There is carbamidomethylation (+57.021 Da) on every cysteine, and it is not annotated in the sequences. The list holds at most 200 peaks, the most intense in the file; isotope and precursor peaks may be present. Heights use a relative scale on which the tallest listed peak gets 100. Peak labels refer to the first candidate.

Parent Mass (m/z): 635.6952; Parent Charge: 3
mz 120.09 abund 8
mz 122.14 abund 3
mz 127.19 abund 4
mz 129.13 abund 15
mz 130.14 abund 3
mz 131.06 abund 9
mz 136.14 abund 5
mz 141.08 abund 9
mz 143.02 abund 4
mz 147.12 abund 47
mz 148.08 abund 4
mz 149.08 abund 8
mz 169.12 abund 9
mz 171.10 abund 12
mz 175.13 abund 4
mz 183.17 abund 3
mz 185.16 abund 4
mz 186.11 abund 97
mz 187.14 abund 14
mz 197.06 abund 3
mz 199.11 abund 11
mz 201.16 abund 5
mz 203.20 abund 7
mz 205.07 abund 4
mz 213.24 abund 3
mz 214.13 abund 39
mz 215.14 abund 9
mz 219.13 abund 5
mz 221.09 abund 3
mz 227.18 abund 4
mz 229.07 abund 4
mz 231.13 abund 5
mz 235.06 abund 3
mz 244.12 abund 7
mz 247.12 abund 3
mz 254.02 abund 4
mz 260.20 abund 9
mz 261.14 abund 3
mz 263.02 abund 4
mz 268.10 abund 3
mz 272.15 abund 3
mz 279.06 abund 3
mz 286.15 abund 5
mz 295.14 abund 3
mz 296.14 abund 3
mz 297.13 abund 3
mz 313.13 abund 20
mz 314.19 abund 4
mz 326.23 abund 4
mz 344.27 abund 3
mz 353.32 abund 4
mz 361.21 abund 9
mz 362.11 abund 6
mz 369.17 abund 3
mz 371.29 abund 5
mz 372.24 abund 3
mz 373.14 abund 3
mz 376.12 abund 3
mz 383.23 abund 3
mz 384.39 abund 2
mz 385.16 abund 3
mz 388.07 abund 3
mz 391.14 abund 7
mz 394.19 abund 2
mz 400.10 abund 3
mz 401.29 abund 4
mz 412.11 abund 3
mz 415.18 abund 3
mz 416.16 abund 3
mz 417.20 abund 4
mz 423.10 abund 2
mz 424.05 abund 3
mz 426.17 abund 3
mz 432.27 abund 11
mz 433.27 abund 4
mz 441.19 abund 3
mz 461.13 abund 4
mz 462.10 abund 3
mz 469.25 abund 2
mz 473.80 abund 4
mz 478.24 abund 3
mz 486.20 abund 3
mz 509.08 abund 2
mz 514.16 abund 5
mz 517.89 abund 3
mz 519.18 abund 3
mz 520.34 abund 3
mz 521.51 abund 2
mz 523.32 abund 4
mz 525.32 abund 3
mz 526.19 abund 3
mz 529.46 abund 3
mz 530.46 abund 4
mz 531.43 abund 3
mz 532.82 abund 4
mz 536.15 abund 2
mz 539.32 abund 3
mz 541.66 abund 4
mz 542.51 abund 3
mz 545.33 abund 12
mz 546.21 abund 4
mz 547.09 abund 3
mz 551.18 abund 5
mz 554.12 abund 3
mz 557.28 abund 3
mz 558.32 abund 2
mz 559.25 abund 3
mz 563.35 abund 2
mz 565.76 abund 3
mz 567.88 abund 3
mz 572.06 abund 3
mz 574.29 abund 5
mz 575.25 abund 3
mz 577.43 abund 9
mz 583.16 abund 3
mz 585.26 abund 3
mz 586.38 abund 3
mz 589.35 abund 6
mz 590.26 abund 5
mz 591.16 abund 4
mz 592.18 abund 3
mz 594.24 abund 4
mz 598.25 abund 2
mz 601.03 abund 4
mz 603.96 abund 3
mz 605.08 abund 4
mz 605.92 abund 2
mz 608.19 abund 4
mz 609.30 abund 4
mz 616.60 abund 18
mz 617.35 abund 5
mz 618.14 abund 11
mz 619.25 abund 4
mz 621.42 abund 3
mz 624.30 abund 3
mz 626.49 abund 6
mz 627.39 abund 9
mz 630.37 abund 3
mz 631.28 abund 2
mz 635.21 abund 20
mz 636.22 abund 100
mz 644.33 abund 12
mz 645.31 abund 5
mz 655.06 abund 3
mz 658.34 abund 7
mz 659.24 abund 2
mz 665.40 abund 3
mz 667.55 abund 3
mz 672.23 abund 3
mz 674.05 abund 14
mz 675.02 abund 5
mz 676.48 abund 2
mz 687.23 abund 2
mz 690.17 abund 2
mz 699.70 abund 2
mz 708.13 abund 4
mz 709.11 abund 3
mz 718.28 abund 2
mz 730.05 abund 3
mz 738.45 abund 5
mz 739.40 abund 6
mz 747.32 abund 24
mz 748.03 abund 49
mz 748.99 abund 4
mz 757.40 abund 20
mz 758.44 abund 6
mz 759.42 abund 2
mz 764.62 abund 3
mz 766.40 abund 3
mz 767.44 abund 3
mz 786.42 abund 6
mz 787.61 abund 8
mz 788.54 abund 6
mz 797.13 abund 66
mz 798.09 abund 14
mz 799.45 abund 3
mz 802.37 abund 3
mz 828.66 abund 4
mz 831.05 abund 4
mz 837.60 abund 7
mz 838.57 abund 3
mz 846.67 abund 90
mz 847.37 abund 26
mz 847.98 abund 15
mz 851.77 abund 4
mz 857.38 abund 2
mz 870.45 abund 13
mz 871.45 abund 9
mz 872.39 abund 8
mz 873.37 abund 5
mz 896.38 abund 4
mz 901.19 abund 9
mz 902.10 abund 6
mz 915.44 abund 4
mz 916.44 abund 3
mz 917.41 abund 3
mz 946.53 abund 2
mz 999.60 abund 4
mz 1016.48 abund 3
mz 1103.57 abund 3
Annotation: Imm-F (120.09), y1-H2O (129.13), y1 (147.12), a2 (186.11), b2 (214.13), y2 (260.20), b3 (313.13), y3 (361.21), y4 (432.27), y4+i (433.27), y5 (545.33), y5+i (546.21), y11²⁺ (616.60), y12²⁺ (674.05), y13²⁺ (747.32), y14²⁺ (797.13), y15²⁺ (846.67), y10 (1103.57)
ID: NVVVFDKSTEQILATLK
Estimated probability: 99%
Other possibilities: none
Theoretical neutral mass: 1904.0619 Da; Share of listed intensity explained: 33%; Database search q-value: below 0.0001; Protein match: Pre-mRNA-processing factor 19 (Prpf19, Q99KP6); Residues: 245-261; Taxon: Mus musculus; Neutral mass: 1904.064 Da

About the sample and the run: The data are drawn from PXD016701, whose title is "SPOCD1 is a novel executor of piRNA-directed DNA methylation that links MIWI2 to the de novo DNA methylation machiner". The sample was obtained from Mus musculus. The sample: material: foetal testis; time: embryonic day 16.5; genotype: Spocd1 HA-tagged (Spocd1HA/+); treatment: benzonase; extract: anti-HA immunoprecipitation. Proteins were subjected to digestion with trypsin. Fragmentation: HCD; instrument: Orbitrap Fusion Lumos. MS2 resolution: low (0.5 m/z tolerance).